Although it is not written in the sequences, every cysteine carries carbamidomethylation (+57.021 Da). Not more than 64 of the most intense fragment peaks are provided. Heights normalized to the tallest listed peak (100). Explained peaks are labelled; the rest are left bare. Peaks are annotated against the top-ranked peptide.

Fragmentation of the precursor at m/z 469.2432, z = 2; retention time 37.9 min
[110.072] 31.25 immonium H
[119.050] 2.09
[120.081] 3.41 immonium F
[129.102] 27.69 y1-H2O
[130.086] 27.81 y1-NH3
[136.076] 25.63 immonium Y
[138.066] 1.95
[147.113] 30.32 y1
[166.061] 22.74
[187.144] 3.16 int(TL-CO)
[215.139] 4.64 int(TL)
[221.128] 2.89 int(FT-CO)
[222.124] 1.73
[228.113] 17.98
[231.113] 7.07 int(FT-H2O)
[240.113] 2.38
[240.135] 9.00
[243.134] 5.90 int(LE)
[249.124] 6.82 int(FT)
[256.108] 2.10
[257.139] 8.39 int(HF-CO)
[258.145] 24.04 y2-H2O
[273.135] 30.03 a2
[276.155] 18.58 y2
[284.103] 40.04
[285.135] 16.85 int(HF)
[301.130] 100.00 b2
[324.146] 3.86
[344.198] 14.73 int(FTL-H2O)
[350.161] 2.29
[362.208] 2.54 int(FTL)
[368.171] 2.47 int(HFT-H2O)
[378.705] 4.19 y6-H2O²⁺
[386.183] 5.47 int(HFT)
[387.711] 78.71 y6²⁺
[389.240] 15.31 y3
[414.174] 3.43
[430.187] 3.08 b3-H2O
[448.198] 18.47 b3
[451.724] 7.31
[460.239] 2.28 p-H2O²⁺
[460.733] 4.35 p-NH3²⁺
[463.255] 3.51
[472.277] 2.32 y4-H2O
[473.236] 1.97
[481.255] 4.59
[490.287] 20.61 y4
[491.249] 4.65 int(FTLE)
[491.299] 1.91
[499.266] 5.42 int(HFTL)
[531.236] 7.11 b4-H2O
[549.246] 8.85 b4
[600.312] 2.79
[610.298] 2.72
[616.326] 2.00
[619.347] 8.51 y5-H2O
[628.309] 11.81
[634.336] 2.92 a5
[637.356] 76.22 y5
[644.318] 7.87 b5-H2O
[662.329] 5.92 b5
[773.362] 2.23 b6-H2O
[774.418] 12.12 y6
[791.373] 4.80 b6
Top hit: YHFTLEK - 99%
Molecular formula: C45H64N10O12 | Error: +1.4 ppm | Share of listed intensity explained: 82%

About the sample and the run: Sample origin: Homo sapiens. MS2 fragmentation method: HCD.